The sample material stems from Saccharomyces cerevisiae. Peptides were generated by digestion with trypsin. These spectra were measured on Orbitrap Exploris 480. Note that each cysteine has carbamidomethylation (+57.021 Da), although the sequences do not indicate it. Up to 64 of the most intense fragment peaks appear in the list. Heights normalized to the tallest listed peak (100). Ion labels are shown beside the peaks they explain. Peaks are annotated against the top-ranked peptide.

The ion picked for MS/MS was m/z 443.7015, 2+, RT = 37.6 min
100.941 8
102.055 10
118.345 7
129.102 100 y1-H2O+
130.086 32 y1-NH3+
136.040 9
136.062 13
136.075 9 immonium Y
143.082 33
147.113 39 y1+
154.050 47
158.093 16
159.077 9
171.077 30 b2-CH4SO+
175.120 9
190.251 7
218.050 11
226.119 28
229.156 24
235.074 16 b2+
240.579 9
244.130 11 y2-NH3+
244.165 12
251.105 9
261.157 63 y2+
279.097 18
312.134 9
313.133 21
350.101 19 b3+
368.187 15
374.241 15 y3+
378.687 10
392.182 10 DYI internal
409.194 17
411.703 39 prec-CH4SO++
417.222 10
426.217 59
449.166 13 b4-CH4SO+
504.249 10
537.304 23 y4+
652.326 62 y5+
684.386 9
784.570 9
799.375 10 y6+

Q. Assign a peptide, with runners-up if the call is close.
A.
1) SM(ox)DYINK (high)

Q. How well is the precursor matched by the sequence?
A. Theory gives m/z 443.7024; the error is then -2.0 ppm.

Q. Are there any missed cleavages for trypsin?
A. No missed sites.